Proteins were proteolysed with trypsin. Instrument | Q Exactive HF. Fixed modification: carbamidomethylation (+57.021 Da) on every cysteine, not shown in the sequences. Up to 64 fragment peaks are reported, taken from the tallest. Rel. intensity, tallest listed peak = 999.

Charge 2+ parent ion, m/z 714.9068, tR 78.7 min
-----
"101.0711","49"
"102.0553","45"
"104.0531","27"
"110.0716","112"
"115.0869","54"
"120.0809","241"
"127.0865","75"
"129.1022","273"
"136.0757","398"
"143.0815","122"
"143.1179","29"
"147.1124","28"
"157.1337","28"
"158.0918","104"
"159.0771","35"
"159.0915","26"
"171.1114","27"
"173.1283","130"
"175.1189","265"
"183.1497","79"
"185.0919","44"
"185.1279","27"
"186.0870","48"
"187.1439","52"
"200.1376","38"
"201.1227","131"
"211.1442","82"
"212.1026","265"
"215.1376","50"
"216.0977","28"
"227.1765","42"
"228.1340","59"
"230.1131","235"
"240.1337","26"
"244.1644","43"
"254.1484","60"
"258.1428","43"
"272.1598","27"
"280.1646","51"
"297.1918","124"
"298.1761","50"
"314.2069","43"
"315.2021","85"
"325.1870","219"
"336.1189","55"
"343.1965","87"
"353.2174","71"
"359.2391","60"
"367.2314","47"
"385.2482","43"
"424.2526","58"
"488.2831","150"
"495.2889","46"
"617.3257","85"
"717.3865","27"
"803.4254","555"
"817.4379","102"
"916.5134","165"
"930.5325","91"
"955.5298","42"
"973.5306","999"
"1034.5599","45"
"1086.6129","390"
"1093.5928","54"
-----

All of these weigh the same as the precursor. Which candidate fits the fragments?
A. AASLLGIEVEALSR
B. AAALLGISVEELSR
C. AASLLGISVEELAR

C
b and y ions matched: 8 for A, 2 for B and 11 for C.

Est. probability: 0.99
Assignments: 973.5306 = y9+; 803.4254 = y7+; 1086.6129 = y10+; 175.1189 = y1+; 212.1026 = b3-H2O+; 230.1131 = b3+; 325.1870 = b4-H2O+; 916.5134 = y8+; 488.2831 = y4+; 201.1227 = int SL; 173.1283 = int SL-CO; 143.0815 = b2+; 158.0918 = y1-NH3+; 343.1965 = b4+; 617.3257 = y5+; 315.2021 = a4+; 254.1484 = int ASL-H2O; 359.2391 = y3+; 115.0869 = a2+; 495.2889 = b6-H2O+; 102.0553 = imm(E); 314.2069 = int SLL; 258.1428 = int GIS; 227.1765 = int LL; 159.0771 = int AS; 143.1179 = int LG-CO; 157.1337 = int LA-CO; 171.1114 = int LG; 272.1598 = int ASL; 185.1279 = int LA; 240.1337 = int GIS-H2O